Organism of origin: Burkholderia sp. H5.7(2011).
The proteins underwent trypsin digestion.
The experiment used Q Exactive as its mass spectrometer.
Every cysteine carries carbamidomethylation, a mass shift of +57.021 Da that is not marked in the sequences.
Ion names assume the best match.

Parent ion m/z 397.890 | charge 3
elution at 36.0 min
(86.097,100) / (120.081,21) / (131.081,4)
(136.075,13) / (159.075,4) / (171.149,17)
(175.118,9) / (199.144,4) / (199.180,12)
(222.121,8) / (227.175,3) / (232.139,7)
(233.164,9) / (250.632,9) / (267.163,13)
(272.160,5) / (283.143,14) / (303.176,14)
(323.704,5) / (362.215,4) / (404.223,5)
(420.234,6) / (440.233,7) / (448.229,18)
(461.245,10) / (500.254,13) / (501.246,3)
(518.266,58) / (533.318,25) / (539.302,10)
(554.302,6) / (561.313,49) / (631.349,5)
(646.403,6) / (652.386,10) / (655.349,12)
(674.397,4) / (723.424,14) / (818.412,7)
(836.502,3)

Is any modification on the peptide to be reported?
No.

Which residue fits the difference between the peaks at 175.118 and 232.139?
The gap comes to 57.021. The residue that fits is glycine (G), residue mass 57.021.

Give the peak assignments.
175.118 y1, 232.139 y2, 303.176 y3, 404.223 y4, 461.245 y5, 518.266 y6, 631.349 y7, 448.229 b4, 561.313 b5, 674.397 b6, 222.121 y5-H2O++, 500.254 y6-H2O, 250.632 y6-H2O++, 420.234 a4, 533.318 a5, 646.403 a6, 131.081 int GT-CO, 159.075 int GT, 199.180 int LL-CO, 227.175 int LL, 86.097 immonium L/I, 120.081 immonium F

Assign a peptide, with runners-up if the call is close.
SRGFLLGGTAGR (confidence 99%)

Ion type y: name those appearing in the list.
y1, y2, y3, y4, y5, y6 and y7.

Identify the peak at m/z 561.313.
m/z 561.313 is assigned as b5, that is, the first 5 residues (SRGFL), charge 1+.